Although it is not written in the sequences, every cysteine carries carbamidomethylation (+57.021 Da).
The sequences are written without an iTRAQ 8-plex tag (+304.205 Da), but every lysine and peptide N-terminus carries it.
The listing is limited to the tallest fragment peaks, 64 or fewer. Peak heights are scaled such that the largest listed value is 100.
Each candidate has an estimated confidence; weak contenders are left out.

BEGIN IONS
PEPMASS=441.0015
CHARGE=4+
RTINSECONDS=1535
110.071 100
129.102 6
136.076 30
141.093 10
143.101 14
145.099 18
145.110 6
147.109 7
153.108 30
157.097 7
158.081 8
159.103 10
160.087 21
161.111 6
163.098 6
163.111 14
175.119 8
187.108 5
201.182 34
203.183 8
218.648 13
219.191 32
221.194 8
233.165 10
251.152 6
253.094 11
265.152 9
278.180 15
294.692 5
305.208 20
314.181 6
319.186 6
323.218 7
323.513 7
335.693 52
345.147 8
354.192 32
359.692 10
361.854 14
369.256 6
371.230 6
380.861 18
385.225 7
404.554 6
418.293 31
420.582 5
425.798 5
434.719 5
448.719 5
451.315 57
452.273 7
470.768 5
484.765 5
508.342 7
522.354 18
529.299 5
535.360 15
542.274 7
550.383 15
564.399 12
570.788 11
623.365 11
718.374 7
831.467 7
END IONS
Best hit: FHEIHDGVAK [99%]
Chemical formula: C66[13C]14H125N21[15N]2O21
Calculated mass: 1759.9831 Da
Matched intensity: 30%
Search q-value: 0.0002
Protein match: ES1-like protein, mitochondrial (C7M84_000193, A0A423TX84)
Residues: 233-242
Peak labels: 451.32 y1+; 522.35 y2+; 452.27 b1+; 718.37 b3+; 359.69 b3++; 831.47 b4+; 484.77 b5++; 323.51 b5+++; 542.27 b6++; 361.85 b6+++; 570.79 b7++; 380.86 b7+++; 110.07 imm H

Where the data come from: The sample was sourced from Penaeus vannamei. Sample conditions: material: hepatopancreas; treatment: white spot syndrome virus infection; time: 12 h post infection. Enzymatic digestion was performed using trypsin. The data come from Q Exactive HF.